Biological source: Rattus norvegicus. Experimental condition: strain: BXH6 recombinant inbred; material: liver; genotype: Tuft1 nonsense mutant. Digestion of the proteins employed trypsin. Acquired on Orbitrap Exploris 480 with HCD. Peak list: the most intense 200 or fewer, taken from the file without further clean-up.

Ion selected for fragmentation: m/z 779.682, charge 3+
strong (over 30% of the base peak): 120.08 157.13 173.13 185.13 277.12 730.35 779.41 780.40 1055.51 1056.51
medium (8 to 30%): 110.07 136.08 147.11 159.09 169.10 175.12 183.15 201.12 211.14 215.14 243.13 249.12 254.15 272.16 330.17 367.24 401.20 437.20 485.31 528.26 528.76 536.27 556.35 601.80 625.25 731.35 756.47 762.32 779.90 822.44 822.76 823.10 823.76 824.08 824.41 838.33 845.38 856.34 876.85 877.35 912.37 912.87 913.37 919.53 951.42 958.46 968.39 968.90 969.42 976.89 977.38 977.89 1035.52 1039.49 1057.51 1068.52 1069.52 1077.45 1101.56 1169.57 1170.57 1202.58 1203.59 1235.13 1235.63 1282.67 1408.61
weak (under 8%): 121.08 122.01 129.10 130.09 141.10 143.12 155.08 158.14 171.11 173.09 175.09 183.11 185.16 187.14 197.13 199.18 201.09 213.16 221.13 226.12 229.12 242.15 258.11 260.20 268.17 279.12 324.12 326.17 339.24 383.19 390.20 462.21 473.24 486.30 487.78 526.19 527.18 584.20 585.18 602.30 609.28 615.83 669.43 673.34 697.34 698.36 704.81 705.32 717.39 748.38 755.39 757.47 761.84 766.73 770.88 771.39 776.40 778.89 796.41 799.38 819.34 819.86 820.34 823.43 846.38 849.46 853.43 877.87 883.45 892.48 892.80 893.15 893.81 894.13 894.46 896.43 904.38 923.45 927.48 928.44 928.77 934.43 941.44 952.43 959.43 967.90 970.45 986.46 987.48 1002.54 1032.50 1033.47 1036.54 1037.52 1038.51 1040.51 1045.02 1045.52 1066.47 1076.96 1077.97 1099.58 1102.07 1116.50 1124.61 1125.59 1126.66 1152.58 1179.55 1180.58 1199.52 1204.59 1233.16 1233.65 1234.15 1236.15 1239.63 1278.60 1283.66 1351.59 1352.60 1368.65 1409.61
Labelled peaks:
y1 +R: 175.12
y2 +C(+45.99): 324.12
y3 +L: 437.20
y4 +V: 536.27
y5 +H: 673.34
y6 +G: 730.35
y7 +D: 845.38
y8 +L: 958.46
y9 +P: 1055.51
y9 2+: 528.26
y10 +F: 1202.58
y10 2+: 601.80
y11 +C(+45.99): 1351.59
y12 +G: 1408.61
y12 2+: 704.81
y13 2+ +N: 761.84
y14 2+ +D: 819.34
y15 2+ +D: 876.85
y16 2+ +A: 912.37
y17 2+ +E: 976.89
y19 2+ +SI: 1076.96
b2 +AL: 185.13
b3 +S: 272.16
y8-NH3: 941.44
y9-H2O: 1037.52
y17-H2O 2+: 967.90
y17-NH3 2+: 968.39
b3-H2O: 254.15
b4-H2O: 367.24
b10-NH3: 969.42
a2: 157.13
internal EA-CO: 173.09
internal LS-CO: 173.13
internal LS-H2O: 183.11
internal PL-CO: 183.15
internal VL-CO: 185.16
internal EA: 201.09
internal LS: 201.12
internal PL: 211.14
internal VL: 213.16
internal IE-CO: 215.14
internal LD: 229.12
internal IE: 243.13
internal PLD: 326.17
internal SIE: 330.17
internal PLDG: 383.19
internal SIEA: 401.20
internal FPLD: 473.24
immonium H: 110.07
immonium F: 120.08
immonium F isotope: 121.08
a2 isotope: 158.14
y9 2+ isotope: 528.76
y10 2+ isotope: 602.30
y6 isotope: 731.35
y7 isotope: 846.38
y15 2+ isotope: 877.35
y16 2+ isotope: 912.87
y16 2+ 2nd isotope: 913.37
y17 2+ isotope: 977.38
y17 2+ 2nd isotope: 977.89
y9 isotope: 1056.51
y9 2nd isotope: 1057.51
y10 isotope: 1203.59
y10 2nd isotope: 1204.59
y11 isotope: 1352.60
y12 isotope: 1409.61
Peptide call: ALSIEADDNGC(+45.99)FPLDGHVLC(+45.99)R
Assignment confidence: 0.99
Competing matches: none
Monoisotopic mass: 2336.0058 Da
Explained intensity: 50%
Bonds covered: 19 of 20
Measured neutral mass: 2336.024 Da
Order not shown by the fragments: A1-L2